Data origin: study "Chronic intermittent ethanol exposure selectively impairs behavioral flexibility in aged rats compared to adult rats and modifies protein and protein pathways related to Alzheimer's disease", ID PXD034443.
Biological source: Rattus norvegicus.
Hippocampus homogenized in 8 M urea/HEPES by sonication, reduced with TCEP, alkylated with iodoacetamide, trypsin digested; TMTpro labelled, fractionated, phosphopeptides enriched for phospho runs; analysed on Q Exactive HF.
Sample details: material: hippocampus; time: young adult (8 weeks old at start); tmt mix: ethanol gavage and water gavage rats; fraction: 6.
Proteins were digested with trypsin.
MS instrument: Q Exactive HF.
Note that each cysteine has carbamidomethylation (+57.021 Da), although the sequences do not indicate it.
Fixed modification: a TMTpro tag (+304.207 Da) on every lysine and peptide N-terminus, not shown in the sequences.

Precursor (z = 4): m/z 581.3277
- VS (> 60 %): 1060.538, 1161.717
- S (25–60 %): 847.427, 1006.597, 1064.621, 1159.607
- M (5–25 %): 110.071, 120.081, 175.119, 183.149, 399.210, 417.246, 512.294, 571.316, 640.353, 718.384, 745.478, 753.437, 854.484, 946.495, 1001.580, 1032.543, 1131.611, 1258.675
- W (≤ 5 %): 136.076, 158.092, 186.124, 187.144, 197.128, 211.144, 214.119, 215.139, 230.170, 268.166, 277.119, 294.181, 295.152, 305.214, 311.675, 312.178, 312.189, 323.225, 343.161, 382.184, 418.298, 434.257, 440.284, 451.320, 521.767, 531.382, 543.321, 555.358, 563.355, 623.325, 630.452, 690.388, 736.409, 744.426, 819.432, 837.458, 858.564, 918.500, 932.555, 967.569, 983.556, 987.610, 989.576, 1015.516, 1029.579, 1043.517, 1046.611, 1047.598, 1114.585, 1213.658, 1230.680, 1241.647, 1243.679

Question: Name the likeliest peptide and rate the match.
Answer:
- EHFEVNVVPLTIQLSHR (0.99)

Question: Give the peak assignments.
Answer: 175.119 (y1); 312.178 (y2); 399.210 (y3); 512.294 (y4); 640.353 (y5); 753.437 (y6); 854.484 (y7); 967.569 (y8); 1064.621 (y9); 434.257 (b1); 571.316 (b2); 718.384 (b3); 847.427 (b4); 946.495 (b5); 1060.538 (b6); 1159.607 (b7); 1258.675 (b8); 158.092 (y1-NH3); 295.152 (y2-NH3); 382.184 (y3-NH3); 623.325 (y5-NH3); 311.675 (y5-H2O++); 736.409 (y6-NH3); 837.458 (y7-NH3); 1046.611 (y9-H2O); 1047.598 (y9-NH3); 1043.517 (b6-NH3); 521.767 (b6-H2O++); 1241.647 (b8-NH3); 543.321 (a2); 690.388 (a3); 819.432 (a4); 918.500 (a5); 1032.543 (a6); 1131.611 (a7); 1230.680 (a8); 183.149 (internal PL-CO); 186.124 (internal VN-CO); 187.144 (internal LT-CO); 197.128 (internal VP); 211.144 (internal PL); 214.119 (internal VN); 215.139 (internal LT); 277.119 (internal FE); 343.161 (internal EVN); 110.071 (imm(H)); 120.081 (imm(F)); 305.214 (whole tag)